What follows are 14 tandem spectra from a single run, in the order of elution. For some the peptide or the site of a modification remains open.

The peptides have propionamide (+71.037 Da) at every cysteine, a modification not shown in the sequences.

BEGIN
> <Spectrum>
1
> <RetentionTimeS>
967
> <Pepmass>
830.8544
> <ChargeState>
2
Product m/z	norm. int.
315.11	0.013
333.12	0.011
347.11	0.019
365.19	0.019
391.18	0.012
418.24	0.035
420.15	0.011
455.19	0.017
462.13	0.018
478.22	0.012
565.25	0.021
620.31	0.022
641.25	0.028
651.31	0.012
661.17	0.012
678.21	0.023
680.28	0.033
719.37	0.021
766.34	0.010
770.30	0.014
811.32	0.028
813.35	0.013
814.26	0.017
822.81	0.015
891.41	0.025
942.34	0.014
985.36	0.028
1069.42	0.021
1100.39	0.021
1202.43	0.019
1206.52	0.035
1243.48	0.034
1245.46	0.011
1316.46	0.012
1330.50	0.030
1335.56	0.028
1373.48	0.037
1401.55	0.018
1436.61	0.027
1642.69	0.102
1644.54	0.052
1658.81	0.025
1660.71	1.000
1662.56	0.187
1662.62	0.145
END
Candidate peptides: {"HSTEGEEGDVSDVGSR": "highly likely, 90%"}
Peak identities:
y4: 418.24
b4: 455.19
y6: 620.31
b6: 641.25
y7: 719.37
b7: 770.30
y9: 891.41
b9: 942.34
y12: 1206.52
b12: 1243.48
y13: 1335.56
y14: 1436.61
precursor: 1660.71
Probably co-isolated: CDGDTDCMDSSDEK, 2+, precursor 831.78. Ions: y3 391.18, b4 462.13, y4 478.22, y5 565.25, b6 678.21, y6 680.28, y7 811.32, y8 985.36, y9 1100.39, y11 1316.46, y12 1373.48

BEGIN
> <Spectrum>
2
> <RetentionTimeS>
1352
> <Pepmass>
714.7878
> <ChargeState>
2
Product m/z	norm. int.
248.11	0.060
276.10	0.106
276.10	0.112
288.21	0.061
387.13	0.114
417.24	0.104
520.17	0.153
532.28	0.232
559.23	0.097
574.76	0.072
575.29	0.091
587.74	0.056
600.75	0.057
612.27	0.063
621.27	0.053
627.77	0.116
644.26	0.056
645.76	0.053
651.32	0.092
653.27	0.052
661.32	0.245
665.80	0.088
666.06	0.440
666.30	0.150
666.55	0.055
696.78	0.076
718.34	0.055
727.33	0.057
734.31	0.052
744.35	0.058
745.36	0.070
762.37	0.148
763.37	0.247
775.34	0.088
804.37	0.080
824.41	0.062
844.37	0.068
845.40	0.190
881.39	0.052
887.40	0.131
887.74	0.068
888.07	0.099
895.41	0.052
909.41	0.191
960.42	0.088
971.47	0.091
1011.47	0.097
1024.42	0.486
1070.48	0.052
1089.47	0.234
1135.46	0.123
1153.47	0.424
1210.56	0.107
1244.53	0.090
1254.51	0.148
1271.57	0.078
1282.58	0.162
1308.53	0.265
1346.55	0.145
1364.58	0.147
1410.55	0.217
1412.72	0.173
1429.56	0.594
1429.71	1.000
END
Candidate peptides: {"CTEDM[Oxidation]TEDELR": "almost certain, 99%"}
Peak identities:
a2: 248.11
b2: 276.10
y2: 288.21
b3-H2O: 387.13
y3: 417.24
b4: 520.17
y4: 532.28
y10(2+): 627.77
y5: 661.32
y6-H2O: 744.35
y6: 762.37
y7-CH4SO: 845.40
y7: 909.41
y8: 1024.42
y9-CH4SO: 1089.47
y9-H2O: 1135.46
y9: 1153.47
y10: 1254.51

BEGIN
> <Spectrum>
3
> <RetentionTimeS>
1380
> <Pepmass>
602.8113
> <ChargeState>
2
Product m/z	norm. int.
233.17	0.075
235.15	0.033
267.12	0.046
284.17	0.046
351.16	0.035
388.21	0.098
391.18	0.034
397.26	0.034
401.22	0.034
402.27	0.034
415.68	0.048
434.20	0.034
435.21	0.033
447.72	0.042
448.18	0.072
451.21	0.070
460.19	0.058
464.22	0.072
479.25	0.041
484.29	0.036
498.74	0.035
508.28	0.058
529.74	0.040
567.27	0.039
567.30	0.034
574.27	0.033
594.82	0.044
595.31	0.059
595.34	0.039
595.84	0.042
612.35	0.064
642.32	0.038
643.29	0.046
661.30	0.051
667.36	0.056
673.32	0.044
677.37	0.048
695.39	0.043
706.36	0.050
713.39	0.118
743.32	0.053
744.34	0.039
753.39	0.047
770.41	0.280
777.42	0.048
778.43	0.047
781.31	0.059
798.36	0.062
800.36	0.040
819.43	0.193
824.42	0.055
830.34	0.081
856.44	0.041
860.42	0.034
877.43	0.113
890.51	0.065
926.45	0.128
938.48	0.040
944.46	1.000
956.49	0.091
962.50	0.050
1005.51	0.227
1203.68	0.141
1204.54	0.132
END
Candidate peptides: {"FICGTQSIHK": "almost certain, 99%"}
Peak identities:
a2: 233.17
y2: 284.17
y3: 397.26
b3: 435.21
y8-NH3(2+): 464.22
y4: 484.29
y5-NH3: 595.31
y5: 612.35
y6-H2O: 695.39
y6: 713.39
y7-NH3: 753.39
y7: 770.41
y8-H2O: 926.45
y8: 944.46

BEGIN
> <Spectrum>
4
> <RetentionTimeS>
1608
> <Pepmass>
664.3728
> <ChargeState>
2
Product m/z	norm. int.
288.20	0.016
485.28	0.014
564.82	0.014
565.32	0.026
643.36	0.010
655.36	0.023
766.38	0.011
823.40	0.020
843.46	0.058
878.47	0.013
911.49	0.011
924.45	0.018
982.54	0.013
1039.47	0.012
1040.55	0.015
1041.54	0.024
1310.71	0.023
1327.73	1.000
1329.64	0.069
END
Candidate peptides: {"LSQRPTVEELR": "highly likely, 90%"}
Peak identities:
y2: 288.20
b4: 485.28
precursor-H2O(2+): 655.36
y7: 843.46
b8: 911.49
y8-NH3: 982.54
b9: 1040.55
precursor: 1327.73

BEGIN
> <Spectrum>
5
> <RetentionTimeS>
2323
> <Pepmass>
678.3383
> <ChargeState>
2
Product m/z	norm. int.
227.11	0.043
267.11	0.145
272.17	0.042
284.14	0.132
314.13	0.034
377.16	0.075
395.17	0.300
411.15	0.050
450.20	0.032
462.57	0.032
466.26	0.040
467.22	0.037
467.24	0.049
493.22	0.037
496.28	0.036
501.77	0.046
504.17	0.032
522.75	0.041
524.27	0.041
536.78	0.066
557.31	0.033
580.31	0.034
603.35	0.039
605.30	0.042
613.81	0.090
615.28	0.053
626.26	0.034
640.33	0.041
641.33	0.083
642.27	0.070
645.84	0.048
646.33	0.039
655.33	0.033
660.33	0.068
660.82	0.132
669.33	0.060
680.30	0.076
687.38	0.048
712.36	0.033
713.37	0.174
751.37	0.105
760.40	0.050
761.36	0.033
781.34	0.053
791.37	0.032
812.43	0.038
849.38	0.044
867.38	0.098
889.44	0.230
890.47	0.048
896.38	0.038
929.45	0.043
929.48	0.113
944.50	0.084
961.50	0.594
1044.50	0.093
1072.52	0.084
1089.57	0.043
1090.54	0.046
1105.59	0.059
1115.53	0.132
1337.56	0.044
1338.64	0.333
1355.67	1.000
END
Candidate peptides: {"[Acetyl]-SHQPLSCLTEK": "highly likely, 90%"}
Peak identities:
b2: 267.11
b3-H2O: 377.16
b3: 395.17
y9-NH3(2+): 536.78
b5: 605.30
y10(2+): 613.81
y5-H2O: 646.33
precursor-H2O(2+): 669.33
y6: 751.37
y8: 961.50
y9-NH3: 1072.52
y9: 1089.57
precursor: 1355.67

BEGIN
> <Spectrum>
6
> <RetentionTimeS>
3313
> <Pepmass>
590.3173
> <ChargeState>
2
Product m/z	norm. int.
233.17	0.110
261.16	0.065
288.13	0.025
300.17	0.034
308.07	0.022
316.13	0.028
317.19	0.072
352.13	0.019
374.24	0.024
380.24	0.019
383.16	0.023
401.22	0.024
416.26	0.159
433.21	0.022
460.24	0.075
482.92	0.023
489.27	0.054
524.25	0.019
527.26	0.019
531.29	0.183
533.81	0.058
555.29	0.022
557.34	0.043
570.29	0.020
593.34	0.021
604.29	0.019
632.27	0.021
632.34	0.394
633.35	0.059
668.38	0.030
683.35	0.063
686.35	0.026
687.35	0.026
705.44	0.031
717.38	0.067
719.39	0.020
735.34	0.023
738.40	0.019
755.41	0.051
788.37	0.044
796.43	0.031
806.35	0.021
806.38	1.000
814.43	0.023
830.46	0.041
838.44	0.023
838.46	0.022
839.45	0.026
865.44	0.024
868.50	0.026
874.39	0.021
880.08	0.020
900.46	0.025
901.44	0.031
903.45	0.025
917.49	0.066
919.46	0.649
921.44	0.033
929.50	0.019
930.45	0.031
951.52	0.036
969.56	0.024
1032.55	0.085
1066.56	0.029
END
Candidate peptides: {"FLICTDVAAR": "almost certain, 99%"}
Peak identities:
a2: 233.17
b2: 261.16
y3-NH3: 300.17
y3: 317.19
b3: 374.24
internal LIC: 401.22
y4: 416.26
y8(2+): 460.24
y5: 531.29
y6: 632.34
y7-H2O: 788.37
y7: 806.38
y8-H2O: 901.44
y8: 919.46
y9: 1032.55

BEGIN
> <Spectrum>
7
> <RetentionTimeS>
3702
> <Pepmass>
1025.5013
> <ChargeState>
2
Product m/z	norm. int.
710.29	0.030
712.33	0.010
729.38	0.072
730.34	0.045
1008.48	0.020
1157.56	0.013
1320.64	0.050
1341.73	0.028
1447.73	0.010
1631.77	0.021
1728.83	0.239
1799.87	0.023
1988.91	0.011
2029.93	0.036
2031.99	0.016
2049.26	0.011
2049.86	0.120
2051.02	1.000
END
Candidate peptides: {"YSAPPDVYLDEAPSSPDVK": "highly likely, 90%"}
Peak identities:
b7-H2O: 712.33
y7: 729.38
b7: 730.34
y11: 1157.56
y12: 1320.64
y15: 1631.77
y16: 1728.83
y17: 1799.87

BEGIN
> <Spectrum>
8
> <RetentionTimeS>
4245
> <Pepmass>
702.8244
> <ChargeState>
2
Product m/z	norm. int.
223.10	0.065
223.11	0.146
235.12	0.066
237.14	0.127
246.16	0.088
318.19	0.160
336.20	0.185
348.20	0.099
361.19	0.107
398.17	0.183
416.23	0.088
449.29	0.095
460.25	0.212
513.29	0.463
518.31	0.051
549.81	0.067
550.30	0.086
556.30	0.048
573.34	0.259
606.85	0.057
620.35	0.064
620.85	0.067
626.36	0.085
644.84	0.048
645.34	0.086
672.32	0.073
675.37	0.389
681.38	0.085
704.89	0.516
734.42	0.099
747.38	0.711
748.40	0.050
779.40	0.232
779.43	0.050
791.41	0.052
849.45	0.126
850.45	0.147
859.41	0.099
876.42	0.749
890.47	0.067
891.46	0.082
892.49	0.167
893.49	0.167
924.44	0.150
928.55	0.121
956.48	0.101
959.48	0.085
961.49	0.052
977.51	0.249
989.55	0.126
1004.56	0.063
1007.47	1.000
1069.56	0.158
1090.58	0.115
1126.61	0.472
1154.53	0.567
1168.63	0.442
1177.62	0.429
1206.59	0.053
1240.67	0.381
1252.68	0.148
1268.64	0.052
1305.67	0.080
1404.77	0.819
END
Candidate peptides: {"SYFMECLVDAR": "almost certain, 99%"}
Peak identities:
a2: 223.11
y2: 246.16
y3: 361.19
b3: 398.17
y4: 460.25
y5: 573.34
y6: 747.38
y7: 876.42
y8: 1007.47
y9: 1154.53

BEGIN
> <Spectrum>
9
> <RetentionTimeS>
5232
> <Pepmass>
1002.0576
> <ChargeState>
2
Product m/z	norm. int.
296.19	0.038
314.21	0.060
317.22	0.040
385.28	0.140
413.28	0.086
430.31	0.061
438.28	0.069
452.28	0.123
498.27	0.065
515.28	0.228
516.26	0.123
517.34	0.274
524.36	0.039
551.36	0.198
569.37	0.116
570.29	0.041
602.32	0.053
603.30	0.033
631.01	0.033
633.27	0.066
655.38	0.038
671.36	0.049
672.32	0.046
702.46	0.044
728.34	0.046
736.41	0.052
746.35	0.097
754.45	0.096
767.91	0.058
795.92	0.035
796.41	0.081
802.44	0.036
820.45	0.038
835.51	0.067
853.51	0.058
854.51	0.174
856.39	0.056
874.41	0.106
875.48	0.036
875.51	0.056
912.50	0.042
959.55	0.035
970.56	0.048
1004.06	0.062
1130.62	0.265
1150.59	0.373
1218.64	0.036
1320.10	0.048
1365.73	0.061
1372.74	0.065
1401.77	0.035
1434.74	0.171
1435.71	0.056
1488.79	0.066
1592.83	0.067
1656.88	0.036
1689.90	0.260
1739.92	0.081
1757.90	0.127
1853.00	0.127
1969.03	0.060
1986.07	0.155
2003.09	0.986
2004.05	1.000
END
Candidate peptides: {"ITVVGVGQVGM[Oxidation]ACAISILGK": "highly likely, 90%"}
Peak identities:
b3-H2O: 296.19
b3: 314.21
y3: 317.22
a4: 385.28
b4: 413.28
y4: 430.31
b5-H2O: 452.28
y5: 517.34
b6-H2O: 551.36
b6: 569.37
b8: 754.45
y16(2+): 795.92
b9-H2O: 835.51
b9: 853.51
y8: 875.51
y11: 1150.59
y14: 1434.74
y17: 1689.90

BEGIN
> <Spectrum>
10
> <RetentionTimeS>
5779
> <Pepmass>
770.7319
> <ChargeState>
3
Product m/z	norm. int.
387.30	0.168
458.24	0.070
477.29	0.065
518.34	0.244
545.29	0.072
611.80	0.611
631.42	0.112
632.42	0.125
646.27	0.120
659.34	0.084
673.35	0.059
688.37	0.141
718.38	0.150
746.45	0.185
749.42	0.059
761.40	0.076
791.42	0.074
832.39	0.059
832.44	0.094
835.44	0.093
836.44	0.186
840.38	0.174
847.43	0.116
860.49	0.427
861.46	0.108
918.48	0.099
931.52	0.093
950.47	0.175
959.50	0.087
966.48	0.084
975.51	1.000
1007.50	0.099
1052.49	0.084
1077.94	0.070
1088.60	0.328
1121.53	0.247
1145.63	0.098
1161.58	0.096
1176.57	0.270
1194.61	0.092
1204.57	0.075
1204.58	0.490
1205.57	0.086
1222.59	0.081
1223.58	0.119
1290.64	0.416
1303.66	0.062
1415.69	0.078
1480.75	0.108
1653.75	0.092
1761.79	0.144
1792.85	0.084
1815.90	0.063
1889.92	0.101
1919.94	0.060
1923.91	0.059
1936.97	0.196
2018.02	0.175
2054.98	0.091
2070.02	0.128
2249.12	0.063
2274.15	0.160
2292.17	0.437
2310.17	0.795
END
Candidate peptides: {"NWIPAGKHALTVSYFYDATR": "highly likely, 90%"}
Peak identities:
y10(2+): 611.80
y11-H2O(2+): 659.34
b13(2+): 688.37
b7-H2O: 749.42
b14-NH3(2+): 761.40
y14(2+): 836.44
b9: 975.51
b10: 1088.60
y9: 1121.53
y10-H2O: 1204.57
y10-NH3: 1205.57
y10: 1222.59
y10 isotope: 1223.58
precursor: 2310.17

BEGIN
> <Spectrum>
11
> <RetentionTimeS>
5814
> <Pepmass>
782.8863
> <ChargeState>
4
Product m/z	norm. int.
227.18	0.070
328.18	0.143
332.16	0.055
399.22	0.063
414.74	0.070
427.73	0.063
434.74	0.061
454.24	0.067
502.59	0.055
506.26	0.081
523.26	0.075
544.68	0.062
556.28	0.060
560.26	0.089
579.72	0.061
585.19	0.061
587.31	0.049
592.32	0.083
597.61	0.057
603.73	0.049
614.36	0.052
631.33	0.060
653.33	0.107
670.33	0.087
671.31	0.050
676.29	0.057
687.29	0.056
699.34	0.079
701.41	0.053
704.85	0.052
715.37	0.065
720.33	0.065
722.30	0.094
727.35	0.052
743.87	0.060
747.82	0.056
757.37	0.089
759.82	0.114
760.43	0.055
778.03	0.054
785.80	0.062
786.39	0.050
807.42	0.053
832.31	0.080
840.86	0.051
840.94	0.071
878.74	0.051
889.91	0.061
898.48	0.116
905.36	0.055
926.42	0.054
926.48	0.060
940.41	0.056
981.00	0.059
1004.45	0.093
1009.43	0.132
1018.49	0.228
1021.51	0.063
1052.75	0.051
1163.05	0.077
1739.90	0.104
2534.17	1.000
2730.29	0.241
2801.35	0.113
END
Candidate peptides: {"VLDAPVPDCLGVHCDFHQGLLSFYNAR": "highly likely, 90%"}
Peak identities:
b4: 399.22
y4: 523.26
y11(2+): 653.33
y5: 670.33
y6: 757.37
b8: 807.42
y21: 2534.17
y23: 2730.29
y24: 2801.35

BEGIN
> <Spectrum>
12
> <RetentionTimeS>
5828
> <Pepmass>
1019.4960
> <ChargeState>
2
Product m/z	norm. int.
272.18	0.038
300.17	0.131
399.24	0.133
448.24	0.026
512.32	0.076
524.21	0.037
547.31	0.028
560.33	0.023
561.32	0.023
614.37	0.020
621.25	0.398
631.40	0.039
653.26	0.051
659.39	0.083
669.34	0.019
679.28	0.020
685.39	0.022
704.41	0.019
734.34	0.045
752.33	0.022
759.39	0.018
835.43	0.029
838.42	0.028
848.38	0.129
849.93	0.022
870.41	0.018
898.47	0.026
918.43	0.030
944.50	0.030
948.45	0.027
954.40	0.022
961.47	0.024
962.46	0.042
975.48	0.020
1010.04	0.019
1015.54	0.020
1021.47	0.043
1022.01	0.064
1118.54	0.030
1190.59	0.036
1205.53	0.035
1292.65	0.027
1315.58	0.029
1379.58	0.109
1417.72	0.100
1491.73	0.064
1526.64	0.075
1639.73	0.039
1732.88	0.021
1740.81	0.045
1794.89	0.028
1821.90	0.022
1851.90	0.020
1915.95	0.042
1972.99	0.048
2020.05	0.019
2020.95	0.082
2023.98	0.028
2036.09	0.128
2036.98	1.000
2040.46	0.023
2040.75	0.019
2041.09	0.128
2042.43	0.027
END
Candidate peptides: {"WLVLFCDEINLPDM[Oxidation]DK": "almost certain, 99%"}
Peak identities:
a2: 272.18
b2: 300.17
b3: 399.24
b4: 512.32
y5: 621.25
a5: 631.40
b5: 659.39
y6: 734.34
y7: 848.38
y8: 961.47
b9: 1190.59
y10: 1205.53
y11-CH4SO: 1315.58
y11: 1379.58
b11: 1417.72
y12: 1526.64
y13: 1639.73
y15: 1851.90

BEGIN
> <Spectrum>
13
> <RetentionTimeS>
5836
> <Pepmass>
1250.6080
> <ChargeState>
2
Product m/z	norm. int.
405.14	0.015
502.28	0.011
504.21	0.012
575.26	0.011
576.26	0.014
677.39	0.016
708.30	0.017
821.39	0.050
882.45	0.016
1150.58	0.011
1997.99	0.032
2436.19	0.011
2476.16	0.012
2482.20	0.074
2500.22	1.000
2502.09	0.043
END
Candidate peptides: {"GQFEM[Oxidation]VIPTEDSVITEMTSTLR": "about even, 60%"}
Peak identities:
b6: 708.30
b7: 821.39

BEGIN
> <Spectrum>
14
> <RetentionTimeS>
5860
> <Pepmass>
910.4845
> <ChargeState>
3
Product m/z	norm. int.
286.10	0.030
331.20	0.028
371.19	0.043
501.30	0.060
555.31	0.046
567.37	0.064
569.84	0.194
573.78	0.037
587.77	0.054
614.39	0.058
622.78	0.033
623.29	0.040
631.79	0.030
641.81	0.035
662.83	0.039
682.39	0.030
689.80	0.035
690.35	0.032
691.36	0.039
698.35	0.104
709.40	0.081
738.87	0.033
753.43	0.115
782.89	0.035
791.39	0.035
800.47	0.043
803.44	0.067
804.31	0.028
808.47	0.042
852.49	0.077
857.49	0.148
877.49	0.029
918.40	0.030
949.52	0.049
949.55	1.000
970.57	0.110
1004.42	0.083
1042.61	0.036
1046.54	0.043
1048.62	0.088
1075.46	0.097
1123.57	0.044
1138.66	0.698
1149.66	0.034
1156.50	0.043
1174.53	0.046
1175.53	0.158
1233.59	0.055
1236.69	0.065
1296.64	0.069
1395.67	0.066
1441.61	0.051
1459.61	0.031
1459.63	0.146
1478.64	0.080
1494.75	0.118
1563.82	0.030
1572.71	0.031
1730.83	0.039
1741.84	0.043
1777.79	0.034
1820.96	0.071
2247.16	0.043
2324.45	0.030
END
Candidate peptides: {"IKNGLDQLQKIVPDGHTFM[Oxidation]QAGFR": "about even, 45%"}
Peak identities:
b10(2+): 569.84
b10: 1138.66
Probably co-isolated: GAEILADTFKDYAVSTVPVADGLHLK, 3+, precursor 910.80. Ions: b4 371.19, y5 567.37, y6 682.39, y7 753.43, y8 852.49, y9 949.55, y10 1048.62, y11 1149.66, y12 1236.69, b14 1494.75, y21 2247.16

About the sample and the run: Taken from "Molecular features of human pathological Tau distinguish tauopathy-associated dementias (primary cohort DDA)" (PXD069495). The sample was taken from Homo sapiens. Pathological Tau was isolated from post-mortem brains of people with different tauopathies (Alzheimer disease, familial AD, chronic traumatic encephalopathy, corticobasal degeneration, Pick's disease, progressive supranuclear palsy, dementia with Lewy bodies) and healthy controls to map disease-specific post-translational modifications. This subset holds data-dependent acquisition runs of sarkosyl-insoluble Tau fractions from Alzheimer disease and chronic traumatic encephalopathy cases. The sample: material: cerebral cortex; clinical group: chronic traumatic encephalopathy; extract: sarkosyl-insoluble fraction. Proteins were digested with trypsin. Source instrument: timsTOF Pro.